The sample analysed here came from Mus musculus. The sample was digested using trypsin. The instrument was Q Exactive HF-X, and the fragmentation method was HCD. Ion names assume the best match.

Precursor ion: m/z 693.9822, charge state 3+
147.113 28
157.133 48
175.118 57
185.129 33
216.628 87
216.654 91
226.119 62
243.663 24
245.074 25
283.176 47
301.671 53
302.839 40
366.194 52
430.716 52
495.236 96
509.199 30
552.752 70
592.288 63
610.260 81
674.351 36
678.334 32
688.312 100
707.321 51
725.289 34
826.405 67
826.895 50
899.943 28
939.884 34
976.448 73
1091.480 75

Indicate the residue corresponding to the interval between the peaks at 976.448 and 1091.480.
Delta = 115.032; match: aspartate (D) (residue mass 115.027).

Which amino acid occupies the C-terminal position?
R (arginine).

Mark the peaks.
175.118 = y1 +R, 301.671 = y5^2+, 366.194 = y6^2+ +E, 430.716 = y7^2+ +E, 495.236 = y8^2+ +E, 552.752 = y9^2+ +D, 610.260 = y10^2+ +D, 185.129 = b2 +IA, 976.448 = b8, 1091.480 = b9 +D, 939.884 = y15-NH3^2+, 157.133 = a2, 688.312 = parent-NH3^3+

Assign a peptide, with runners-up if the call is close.
IAYQRNDDDEEEAARER 99%